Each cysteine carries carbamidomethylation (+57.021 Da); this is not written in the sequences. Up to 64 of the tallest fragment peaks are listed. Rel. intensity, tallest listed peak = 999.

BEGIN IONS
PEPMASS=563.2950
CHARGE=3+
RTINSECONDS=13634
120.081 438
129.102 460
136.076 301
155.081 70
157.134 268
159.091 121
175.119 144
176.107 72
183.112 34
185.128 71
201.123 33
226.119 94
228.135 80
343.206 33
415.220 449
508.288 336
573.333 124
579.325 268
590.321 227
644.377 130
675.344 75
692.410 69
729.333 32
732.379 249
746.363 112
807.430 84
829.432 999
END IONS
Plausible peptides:
1. LNWFNAIPGAFNPAR 0.99
Formula: C80H114N22O19 | Calculated mass: 1686.8631 Da | Share of listed intensity explained: 59% | Bonds covered: 6 of 14 | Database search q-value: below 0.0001 | Taxon: Pseudomonas putida | Neutral mass: 1686.863 Da | Stretches of unproven order: L1-N2, W3-A6, G9-N12, P13-A14
Peak annotations: 120.081: immonium F, 155.081: internal PG, 157.134: internal AI-CO, 159.091: immonium W, 175.119: y1+, 185.128: internal AI, 226.119: internal PGA, 228.135: b2+, 343.206: y3+, 415.220: y8++, 729.333: b6-NH3+, 732.379: y7+, 746.363: b6+, 829.432: y8+

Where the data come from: The sample was obtained from Pseudomonas putida KT2440. The study asks how loss of the tRNA pseudouridine synthases TruA or RluA changes the proteome of Pseudomonas putida, in relation to an elevated mutation frequency. Wild-type, truA deletion and rluA deletion strains were grown in three independent cultures each to mid-log phase and compared by label-free whole-cell proteomics. The sample: strain: PaW85 (KT2440 isogenic); material: whole cells; genotype: wild type; medium: M9 glucose + casamino acids; time: mid-log phase. The digesting enzyme was trypsin. Instrument for these spectra: LTQ Orbitrap XL.